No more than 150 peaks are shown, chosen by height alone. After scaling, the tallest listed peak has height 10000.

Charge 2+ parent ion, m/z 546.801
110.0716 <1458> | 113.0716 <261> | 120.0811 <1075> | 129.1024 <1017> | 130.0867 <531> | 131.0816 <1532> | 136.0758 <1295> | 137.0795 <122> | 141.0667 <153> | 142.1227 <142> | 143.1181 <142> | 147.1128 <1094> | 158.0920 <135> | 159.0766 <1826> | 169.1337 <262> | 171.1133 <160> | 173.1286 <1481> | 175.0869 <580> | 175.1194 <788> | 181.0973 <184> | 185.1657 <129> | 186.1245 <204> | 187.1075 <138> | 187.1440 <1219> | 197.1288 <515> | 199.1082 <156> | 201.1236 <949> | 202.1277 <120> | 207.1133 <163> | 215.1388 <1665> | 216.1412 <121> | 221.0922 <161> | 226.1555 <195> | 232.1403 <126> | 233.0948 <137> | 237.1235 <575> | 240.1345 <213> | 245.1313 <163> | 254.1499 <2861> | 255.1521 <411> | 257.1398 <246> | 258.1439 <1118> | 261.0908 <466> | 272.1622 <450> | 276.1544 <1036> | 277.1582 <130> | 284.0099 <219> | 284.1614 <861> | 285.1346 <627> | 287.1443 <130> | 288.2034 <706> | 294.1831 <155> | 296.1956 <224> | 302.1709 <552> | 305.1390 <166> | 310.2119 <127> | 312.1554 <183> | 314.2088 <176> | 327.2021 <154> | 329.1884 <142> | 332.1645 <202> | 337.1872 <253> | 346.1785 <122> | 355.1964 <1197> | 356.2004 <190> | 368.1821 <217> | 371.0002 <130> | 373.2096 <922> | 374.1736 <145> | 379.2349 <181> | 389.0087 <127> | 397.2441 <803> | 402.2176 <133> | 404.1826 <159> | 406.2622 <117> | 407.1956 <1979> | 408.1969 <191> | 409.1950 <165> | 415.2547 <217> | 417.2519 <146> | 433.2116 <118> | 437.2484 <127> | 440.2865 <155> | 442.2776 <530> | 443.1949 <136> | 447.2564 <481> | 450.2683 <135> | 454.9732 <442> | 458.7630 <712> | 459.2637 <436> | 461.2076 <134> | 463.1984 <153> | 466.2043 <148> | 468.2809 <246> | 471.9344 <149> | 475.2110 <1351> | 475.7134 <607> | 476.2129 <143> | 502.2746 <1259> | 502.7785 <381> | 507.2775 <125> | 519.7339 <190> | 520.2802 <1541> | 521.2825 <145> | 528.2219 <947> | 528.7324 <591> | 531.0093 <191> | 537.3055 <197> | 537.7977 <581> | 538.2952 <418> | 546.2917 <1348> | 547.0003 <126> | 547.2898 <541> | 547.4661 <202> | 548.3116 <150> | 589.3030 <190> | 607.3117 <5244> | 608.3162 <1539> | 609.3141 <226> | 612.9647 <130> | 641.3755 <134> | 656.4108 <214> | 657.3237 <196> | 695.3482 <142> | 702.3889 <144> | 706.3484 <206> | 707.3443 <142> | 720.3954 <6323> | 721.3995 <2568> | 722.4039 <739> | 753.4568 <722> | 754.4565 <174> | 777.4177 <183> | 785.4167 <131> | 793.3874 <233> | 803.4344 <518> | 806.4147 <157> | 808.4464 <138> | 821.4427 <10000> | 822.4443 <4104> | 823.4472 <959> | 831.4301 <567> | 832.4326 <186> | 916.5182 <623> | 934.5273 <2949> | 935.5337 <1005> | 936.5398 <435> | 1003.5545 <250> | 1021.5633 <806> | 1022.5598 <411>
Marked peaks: y7 at 821.4427; y6 at 720.3954; y5 at 607.3117; y7 isotope at 822.4443; y8 at 934.5273; b3-H2O at 254.1499; y6 isotope at 721.3995; y3 at 407.1956; b2 at 159.0766; int LT at 215.1388; y4 at 520.2802; y5 isotope at 608.3162; a2 at 131.0816; int SL-CO at 173.1286; y4-H2O at 502.2746; int LT-CO at 187.1440; b4-H2O at 355.1964; y2-H2O at 258.1439; y1 at 147.1128; y2 at 276.1544; y1-H2O at 129.1024; y8 isotope at 935.5337; y7 2nd isotope at 823.4472; int SL at 201.1236; b4 at 373.2096; int SLT-H2O at 284.1614; y9 at 1021.5633; y6 2nd isotope at 722.4039; y8-H2O(2+) at 458.7630; y8-H2O at 916.5182; precursor-H2O(2+) at 537.7977; int SLT at 302.1709; y1-NH3 at 130.0867; y7-H2O at 803.4344; int LT-H2O at 197.1288; int ME at 261.0908; b3 at 272.1622; y8-H2O(2+) isotope at 459.2637; y8 2nd isotope at 936.5398; precursor-H2O(2+) isotope at 538.2952; b3-H2O isotope at 255.1521; y9 isotope at 1022.5598; y9-H2O at 1003.5545; b5-H2O at 468.2809; y5 2nd isotope at 609.3141; int LSL-H2O at 296.1956; int SLTL at 415.2547; int SLM at 332.1645; y3 isotope at 408.1969; y5-H2O at 589.3030; b4-H2O isotope at 356.2004; int LSL at 314.2088; int LM at 245.1313; b2-H2O at 141.0667; int LME at 374.1736; y4 isotope at 521.2825; y6-H2O at 702.3889; int ME-CO at 233.0948; int SLME at 461.2076; y7-H2O(2+) at 402.2176; y2 isotope at 277.1582; int LT isotope at 216.1412; int SL isotope at 202.1277
Hits:
- ASLTLSLMEK (confident, 99%)
Formula: C47H85N11O16S; Calculated monoisotopic mass: 1091.5896 Da; Explained intensity: 72%; Cleavages seen: 9 of 9; Taxon: Homo sapiens; Measured neutral mass: 1091.587 Da; Residues whose order the peaks leave open: none

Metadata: Sample source (organism): Homo sapiens. Digestion protease: trypsin. Fragmentation technique: HCD.